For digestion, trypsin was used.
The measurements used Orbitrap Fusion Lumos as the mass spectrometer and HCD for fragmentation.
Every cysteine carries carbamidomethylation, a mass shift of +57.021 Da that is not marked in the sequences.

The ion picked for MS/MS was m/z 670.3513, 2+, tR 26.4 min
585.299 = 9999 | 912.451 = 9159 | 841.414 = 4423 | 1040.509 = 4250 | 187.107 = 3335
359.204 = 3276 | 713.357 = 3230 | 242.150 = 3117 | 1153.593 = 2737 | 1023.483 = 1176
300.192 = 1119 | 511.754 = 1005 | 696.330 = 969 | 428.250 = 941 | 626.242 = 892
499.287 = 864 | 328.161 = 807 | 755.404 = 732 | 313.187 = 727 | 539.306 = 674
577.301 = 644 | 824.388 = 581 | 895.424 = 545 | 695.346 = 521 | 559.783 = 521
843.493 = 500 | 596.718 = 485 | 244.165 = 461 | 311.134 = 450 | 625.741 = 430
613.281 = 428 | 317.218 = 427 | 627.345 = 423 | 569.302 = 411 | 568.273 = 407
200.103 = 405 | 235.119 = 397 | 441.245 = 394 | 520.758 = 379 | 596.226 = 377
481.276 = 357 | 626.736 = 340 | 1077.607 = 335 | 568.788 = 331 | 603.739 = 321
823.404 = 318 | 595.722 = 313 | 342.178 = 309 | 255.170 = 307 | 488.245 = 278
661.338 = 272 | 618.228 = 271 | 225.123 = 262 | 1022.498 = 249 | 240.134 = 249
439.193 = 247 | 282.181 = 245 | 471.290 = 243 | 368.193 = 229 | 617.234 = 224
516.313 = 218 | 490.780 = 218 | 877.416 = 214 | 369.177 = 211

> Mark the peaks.
359.204  y_3 +PSR
488.245  y_4 +E
585.299  y_5 +P
713.357  y_6 +Q
841.414  y_7 +Q
912.451  y_8 +A
1040.509  y_9 +Q
520.758  y_9²⁺
1153.593  y_10 +L
577.301  y_10²⁺
187.107  b_2 +SV
300.192  b_3 +L
428.250  b_4 +Q
499.287  b_5 +A
627.345  b_6 +Q
755.404  b_7 +Q
342.178  y_3-NH3
568.273  y_5-NH3
695.346  y_6-H2O
696.330  y_6-NH3
823.404  y_7-H2O
824.388  y_7-NH3
895.424  y_8-NH3
1022.498  y_9-H2O
1023.483  y_9-NH3
511.754  y_9-H2O²⁺
568.788  y_10-NH3²⁺
282.181  b_3-H2O
481.276  b_5-H2O
471.290  a_5
200.103  internal-QA
242.150  internal-LQ
313.187  internal-LQA
328.161  internal-QAQ
441.245  internal-LQAQ

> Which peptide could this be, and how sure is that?
SVLQAQQPEPSR (prob. 0.99)